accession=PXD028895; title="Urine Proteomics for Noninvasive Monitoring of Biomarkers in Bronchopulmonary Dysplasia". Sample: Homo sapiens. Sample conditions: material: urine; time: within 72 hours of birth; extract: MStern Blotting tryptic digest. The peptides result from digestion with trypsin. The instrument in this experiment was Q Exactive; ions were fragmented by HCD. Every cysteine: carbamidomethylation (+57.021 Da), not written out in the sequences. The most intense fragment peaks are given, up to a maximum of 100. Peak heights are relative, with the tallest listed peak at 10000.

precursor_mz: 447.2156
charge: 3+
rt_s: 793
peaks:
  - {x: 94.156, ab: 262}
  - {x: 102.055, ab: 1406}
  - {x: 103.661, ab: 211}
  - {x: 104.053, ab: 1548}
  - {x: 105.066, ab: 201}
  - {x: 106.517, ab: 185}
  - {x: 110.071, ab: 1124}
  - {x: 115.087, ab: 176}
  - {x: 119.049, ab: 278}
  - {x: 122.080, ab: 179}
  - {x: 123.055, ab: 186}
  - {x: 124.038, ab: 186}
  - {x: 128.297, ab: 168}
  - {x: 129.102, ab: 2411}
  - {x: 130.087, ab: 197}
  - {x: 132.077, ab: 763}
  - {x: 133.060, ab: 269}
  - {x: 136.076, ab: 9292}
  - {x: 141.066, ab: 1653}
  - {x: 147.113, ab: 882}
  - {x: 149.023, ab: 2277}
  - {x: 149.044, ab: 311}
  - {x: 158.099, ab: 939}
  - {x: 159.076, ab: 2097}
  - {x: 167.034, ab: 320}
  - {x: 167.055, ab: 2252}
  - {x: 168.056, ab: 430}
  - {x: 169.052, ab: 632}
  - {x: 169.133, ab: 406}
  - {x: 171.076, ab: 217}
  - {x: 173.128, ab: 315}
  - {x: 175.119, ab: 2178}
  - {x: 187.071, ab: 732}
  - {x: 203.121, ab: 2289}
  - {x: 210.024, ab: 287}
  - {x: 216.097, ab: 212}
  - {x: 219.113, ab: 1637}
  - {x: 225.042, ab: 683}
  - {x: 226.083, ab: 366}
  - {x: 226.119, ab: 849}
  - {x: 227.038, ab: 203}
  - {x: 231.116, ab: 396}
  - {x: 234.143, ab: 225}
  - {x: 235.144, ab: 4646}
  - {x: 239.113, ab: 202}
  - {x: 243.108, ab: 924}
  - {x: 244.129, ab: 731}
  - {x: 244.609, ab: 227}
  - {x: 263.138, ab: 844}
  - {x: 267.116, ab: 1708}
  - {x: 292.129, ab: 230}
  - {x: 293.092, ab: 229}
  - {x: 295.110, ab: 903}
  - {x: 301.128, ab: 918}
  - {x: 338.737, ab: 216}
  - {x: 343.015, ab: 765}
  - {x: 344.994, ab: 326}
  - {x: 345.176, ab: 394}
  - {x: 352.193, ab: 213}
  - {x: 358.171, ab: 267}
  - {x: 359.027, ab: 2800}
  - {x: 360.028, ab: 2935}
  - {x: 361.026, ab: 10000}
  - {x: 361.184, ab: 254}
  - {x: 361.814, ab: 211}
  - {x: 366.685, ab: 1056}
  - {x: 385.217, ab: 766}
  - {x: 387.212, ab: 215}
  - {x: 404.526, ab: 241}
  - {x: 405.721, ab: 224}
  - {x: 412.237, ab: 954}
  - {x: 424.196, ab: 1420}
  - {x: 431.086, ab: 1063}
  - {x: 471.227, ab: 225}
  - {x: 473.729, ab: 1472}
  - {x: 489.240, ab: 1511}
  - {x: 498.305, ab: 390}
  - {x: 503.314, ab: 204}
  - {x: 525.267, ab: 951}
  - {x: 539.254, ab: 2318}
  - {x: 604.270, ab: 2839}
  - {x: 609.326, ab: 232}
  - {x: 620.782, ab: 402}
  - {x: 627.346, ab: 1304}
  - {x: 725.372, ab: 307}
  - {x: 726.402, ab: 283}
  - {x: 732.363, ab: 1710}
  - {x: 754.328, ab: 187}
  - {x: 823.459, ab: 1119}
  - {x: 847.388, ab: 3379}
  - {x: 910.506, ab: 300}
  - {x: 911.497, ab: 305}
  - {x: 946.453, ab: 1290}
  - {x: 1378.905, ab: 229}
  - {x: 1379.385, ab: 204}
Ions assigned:
mz,ion
175.119,y1 +R
361.184,y3 +AD
489.240,y4 +Q
604.270,y5 +D
732.363,y6 +K
366.685,y6++
847.388,y7 +D
424.196,y7++
946.453,y8 +V
473.729,y8++
539.254,y9++ +M
620.782,y10++ +Y
263.138,b2 +VY
471.227,y4-H2O
358.171,y6-NH3++
235.144,a2
104.053,M immonium
136.076,Y immonium
Peptide call: VYMVDKDQADR
Confidence: confident, 99%
Also possible: nothing close
Modifications: none
Chemical formula: C56H90N16O20S
Precursor error: +0.9 ppm
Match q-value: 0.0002
Species: Homo sapiens
Order taken from the database: A9-D10